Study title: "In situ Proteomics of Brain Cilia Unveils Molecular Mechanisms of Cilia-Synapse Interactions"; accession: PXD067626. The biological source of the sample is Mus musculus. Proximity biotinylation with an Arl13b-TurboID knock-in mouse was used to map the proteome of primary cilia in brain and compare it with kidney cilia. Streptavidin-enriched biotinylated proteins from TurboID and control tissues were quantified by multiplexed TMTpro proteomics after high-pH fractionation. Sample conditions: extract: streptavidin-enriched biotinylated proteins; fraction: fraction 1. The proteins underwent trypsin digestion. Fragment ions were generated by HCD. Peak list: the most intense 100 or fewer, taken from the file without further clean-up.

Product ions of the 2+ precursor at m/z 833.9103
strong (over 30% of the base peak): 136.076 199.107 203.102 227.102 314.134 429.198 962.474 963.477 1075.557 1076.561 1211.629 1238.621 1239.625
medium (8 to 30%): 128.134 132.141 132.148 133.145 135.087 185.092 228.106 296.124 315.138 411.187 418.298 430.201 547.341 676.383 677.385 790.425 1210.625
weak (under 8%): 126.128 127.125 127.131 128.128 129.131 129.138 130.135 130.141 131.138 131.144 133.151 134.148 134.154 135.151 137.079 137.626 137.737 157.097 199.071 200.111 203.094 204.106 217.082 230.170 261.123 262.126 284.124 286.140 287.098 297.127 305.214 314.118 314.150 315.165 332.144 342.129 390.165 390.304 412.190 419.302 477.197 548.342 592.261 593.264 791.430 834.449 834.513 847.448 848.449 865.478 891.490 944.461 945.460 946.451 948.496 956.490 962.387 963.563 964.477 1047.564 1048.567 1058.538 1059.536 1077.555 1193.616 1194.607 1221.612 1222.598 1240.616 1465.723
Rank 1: (+304.21)-LEENGDLYPESP, probability 0.99
Modified residues: a TMTpro tag on the N-terminus | Formula: C67[13C]7H112N14[15N]2O27 | Intensity explained: 75% | Backbone bonds with an ion: 10 of 11 | Order not shown by the fragments: S11-P12
Fragment ions: 126.13 [reporter ion], 127.13 [reporter ion], 127.13 [reporter ion], 128.13 [reporter ion], 128.13 [reporter ion], 129.13 [reporter ion], 129.14 [reporter ion], 130.14 [reporter ion], 130.14 [reporter ion], 131.14 [reporter ion], 131.14 [reporter ion], 132.14 [reporter ion], 132.15 [reporter ion], 133.15 [reporter ion], 133.15 [reporter ion], 134.15 [reporter ion], 134.15 [reporter ion], 135.15 [reporter ion], 136.08 [Y immonium], 137.08 [Y immonium isotope], 185.09 [y(2)-H2O+], 199.07 [int ES-H2O], 199.11 [int PE-CO], 200.11 [int PE-CO isotope], 203.10 [y(2)+], 204.11 [y(2)+ isotope], 217.08 [int ES], 227.10 [int PE], 228.11 [int PE isotope], 261.12 [int YP], 286.14 [int GDL], 287.10 [int NGD], 305.21 [intact tag], 314.13 [y(3)-H2O+], 315.14 [y(3)-H2O+ isotope], 332.14 [y(3)+], 390.17 [int YPE], 390.30 [a(1)+], 411.19 [y(4)-H2O+], 412.19 [y(4)-H2O+ isotope], 418.30 [b(1)+], 419.30 [b(1)+ isotope], 429.20 [y(4)+], 430.20 [y(4)+ isotope], 477.20 [int YPES], 547.34 [b(2)+], 548.34 [b(2)+ isotope], 592.26 [y(5)+], 593.26 [y(5)+ isotope], 676.38 [b(3)+], 677.39 [b(3)+ isotope], 790.43 [b(4)+], 791.43 [b(4)+ isotope], 847.45 [b(5)+], 848.45 [b(5)+ isotope], 944.46 [b(6)-H2O+], 962.47 [b(6)+], 963.48 [b(6)+ isotope], 964.48 [b(6)+ 2nd isotope], 1047.56 [a(7)+], 1048.57 [a(7)+ isotope], 1058.54 [b(7)-NH3+], 1059.54 [b(7)-NH3+ isotope], 1075.56 [b(7)+], 1210.63 [a(8)+], 1238.62 [b(8)+]